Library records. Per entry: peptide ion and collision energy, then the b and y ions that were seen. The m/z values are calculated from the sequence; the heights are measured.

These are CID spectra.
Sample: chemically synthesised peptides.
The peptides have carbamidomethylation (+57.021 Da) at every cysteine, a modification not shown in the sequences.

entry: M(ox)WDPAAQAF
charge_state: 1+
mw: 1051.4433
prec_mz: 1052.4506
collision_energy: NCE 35
mzs: [887.372, 816.334, 604.309, 688.276, 719.336, 617.239, 449.149, 905.415, 334.122]
intensities: [100, 77, 53, 37, 14, 10, 7, 2, 1]
ion: ["b8", "b7", "y6", "b6", "y7", "b5", "b3", "y8", "b2"]

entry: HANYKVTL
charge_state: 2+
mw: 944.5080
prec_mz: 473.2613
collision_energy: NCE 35
mzs: [407.714, 233.150, 357.190, 737.419, 209.103, 713.373, 614.305, 808.456, 486.210, 623.376, 323.146, 332.218, 460.313, 307.656, 814.421, 243.608]
intensities: [100, 64, 48, 47, 40, 40, 38, 26, 22, 10, 7, 6, 6, 4, 3, 1]
ion: ["b7++", "y2", "b6++", "y6", "b2", "b6", "b5", "y7", "b4", "y5", "b3", "y3", "y4", "b5++", "b7", "b4++"]

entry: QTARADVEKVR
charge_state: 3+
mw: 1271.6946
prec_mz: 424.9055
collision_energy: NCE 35
mzs: [315.700, 408.732, 402.282, 531.325, 522.301, 572.825, 630.393, 175.119, 274.187, 201.645, 549.799, 500.265, 528.289, 643.316, 264.648, 266.166, 371.696, 373.214, 457.252, 229.130, 322.162]
intensities: [100, 46, 30, 27, 22, 19, 16, 14, 14, 11, 11, 8, 8, 8, 5, 5, 5, 5, 5, 3, 3]
ion: ["y5++", "y7++", "y3", "y4", "y9++", "y10++", "y5", "y1", "y2", "y3++", "b10++", "b9++", "b5", "b6", "b5++", "y4++", "b7++", "y6++", "b4", "b4++", "b6++"]

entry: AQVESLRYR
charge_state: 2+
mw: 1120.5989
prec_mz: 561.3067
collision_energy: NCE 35
mzs: [347.703, 200.103, 461.759, 338.182, 784.431, 947.495, 525.788, 694.399, 175.119, 299.171, 823.442, 922.510, 412.225, 494.283, 428.214, 515.246, 607.367, 304.187, 474.251, 628.330, 392.719]
intensities: [100, 60, 52, 43, 36, 36, 35, 32, 25, 23, 20, 20, 17, 13, 11, 10, 8, 5, 4, 3, 2]
ion: ["y5++", "b2", "y7++", "y2", "b7", "b8", "y8++", "y5", "y1", "b3", "y6", "y7", "y6++", "y3", "b4", "b5", "y4", "y4++", "b8++", "b6", "b7++"]